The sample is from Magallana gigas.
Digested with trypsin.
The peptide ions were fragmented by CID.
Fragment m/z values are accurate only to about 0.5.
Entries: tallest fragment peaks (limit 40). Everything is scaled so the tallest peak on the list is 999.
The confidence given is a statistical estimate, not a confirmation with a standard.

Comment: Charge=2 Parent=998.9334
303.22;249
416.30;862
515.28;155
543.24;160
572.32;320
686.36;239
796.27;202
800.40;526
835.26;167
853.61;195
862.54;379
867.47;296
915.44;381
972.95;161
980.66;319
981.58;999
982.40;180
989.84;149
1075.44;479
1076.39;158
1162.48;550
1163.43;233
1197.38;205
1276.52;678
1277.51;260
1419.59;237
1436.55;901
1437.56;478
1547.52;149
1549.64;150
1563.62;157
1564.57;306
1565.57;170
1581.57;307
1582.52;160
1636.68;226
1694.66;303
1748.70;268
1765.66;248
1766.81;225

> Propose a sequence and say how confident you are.
C[Carbamidomethyl]LSSLC[Carbamidomethyl]NSC[Carbamidomethyl]DNNGVLAGR [0.99]

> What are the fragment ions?
303.22: y3, 416.30: y4, 515.28: y5, 572.32: y6, 686.36: y7, 800.40: y8, 915.44: y9, 1075.44: y10, 1162.48: y11, 1276.52: y12, 1436.55: y13, 1549.64: y14, 1636.68: y15, 862.54: y16^2, 835.26: b7, 1197.38: b10, 1581.57: b14, 1694.66: b15, 1765.66: b16, 1419.59: y13-17, 543.24: b5-18, 1563.62: b14-18, 1564.57: b14-17, 1748.70: b16-17, 989.84: precursor-18^2, 1076.39: y10+i, 1163.43: y11+i, 1277.51: y12+i, 1437.56: y13+i, 1565.57: b14-17+i, 1582.52: b14+i, 1766.81: b16+i

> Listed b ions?
b7, b10, b14, b15 and b16.